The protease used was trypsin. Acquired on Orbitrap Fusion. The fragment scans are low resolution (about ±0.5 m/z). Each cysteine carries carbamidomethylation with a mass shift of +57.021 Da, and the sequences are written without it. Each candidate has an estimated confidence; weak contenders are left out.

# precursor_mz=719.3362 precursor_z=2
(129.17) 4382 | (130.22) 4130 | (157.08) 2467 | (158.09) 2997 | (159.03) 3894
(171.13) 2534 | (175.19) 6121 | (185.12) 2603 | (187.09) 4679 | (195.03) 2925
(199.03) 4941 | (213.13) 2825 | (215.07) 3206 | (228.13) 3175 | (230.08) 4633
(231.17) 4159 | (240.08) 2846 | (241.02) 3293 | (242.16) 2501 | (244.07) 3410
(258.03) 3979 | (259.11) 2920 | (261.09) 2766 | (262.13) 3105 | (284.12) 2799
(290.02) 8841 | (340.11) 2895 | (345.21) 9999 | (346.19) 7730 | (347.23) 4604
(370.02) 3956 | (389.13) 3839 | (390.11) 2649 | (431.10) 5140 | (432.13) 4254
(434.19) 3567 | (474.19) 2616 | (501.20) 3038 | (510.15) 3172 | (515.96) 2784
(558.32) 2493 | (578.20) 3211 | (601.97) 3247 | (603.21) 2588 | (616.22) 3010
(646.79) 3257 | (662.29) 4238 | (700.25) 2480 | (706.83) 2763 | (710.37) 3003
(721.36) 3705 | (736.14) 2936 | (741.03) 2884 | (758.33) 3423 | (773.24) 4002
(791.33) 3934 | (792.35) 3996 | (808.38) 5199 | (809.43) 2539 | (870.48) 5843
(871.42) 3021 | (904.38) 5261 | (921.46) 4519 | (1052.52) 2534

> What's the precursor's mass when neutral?
1436.658 Da, i.e. (m/z − 1.00728) × 2.

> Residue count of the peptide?
Length: 11 residues.

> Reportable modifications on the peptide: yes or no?
None.

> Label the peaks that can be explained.
159.03 immonium W, 230.08 a2, 240.08 b2-H2O, 241.02 b2-NH3, 258.03 b2, 434.19 y3, 662.29 y5, 710.37 parent-H2O²⁺, 791.33 y6, 904.38 y7

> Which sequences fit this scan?
* QEEFLENNWTK - 0.99

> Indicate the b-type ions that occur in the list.
b2.

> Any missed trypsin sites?
No, none.